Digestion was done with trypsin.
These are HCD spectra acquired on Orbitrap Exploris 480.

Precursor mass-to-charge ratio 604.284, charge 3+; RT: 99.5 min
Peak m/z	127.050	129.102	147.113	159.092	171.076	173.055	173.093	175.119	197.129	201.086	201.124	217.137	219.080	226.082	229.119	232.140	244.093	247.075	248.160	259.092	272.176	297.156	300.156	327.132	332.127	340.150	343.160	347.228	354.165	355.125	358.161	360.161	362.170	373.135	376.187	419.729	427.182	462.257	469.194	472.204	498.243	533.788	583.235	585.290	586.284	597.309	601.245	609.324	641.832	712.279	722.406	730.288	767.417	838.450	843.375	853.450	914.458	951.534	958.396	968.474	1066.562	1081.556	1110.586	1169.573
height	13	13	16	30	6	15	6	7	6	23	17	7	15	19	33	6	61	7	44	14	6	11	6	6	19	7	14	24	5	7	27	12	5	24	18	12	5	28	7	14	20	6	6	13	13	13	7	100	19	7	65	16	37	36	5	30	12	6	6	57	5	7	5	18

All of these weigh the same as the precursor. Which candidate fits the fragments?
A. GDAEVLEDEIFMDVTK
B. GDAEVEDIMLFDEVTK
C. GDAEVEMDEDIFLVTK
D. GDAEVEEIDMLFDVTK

D (GDAEVEEIDMLFDVTK).

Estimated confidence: near certain, 99%
What each peak is: 609.324 (y5) | 722.406 (y6) | 244.093 (b3) | 968.474 (y8) | 248.160 (y2) | 229.119 (internal EV) | 853.450 (y7) | 462.257 (y4) | 358.161 (internal EVE) | 373.135 (b4) | 347.228 (y3) | 201.086 (internal AE) | 226.082 (b3-H2O) | 376.187 (internal LFD) | 201.124 (internal VT) | 147.113 (y1) | 730.288 (b7) | 219.080 (internal DM-CO) | 173.055 (b2) | 472.204 (b5) | 259.092 (internal EE) | 129.102 (y1-H2O) | 360.161 (internal IDM) | 355.125 (b4-H2O) | 247.075 (internal DM) | 340.150 (internal EVE-H2O) | 712.279 (b7-H2O) | 1081.556 (y9) | 601.245 (b6) | 583.235 (b6-H2O) | 173.093 (internal AE-CO) | 300.156 (internal AEV) | 958.396 (b9) | 362.170 (internal FDV) | 843.375 (b8)